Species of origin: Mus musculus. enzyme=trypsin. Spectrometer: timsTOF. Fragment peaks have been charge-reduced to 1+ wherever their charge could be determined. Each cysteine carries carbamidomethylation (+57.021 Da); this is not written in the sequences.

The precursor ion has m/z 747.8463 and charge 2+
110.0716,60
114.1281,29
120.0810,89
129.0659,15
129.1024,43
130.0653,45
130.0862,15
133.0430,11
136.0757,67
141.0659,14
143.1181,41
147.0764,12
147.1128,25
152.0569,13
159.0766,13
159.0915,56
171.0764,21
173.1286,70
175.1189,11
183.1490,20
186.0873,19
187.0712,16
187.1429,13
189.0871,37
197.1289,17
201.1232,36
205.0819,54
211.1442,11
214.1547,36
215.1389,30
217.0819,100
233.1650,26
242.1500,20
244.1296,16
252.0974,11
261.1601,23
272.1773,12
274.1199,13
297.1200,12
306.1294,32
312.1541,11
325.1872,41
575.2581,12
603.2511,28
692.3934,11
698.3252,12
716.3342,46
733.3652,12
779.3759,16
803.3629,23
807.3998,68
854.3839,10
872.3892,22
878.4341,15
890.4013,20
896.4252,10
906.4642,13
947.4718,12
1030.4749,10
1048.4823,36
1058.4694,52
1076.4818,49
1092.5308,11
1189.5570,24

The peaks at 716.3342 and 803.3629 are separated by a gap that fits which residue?
A gap of 87.0287 fits serine (S), residue mass 87.0320.

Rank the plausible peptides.
STYNHLSSWLTDA
Conf.: 0.99
Not ruled out: nothing close

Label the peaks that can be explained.
205.0819: y2; 306.1294: y3; 189.0871: b2; 603.2511: b5; 716.3342: b6; 803.3629: b7; 890.4013: b8; 1076.4818: b9; 1189.5570: b10; 187.0712: y2-H2O; 171.0764: b2-H2O; 698.3252: b6-H2O; 872.3892: b8-H2O; 1058.4694: b9-H2O; 575.2581: a5; 1048.4823: a9; 110.0716: immonium H; 136.0757: immonium Y; 159.0915: immonium W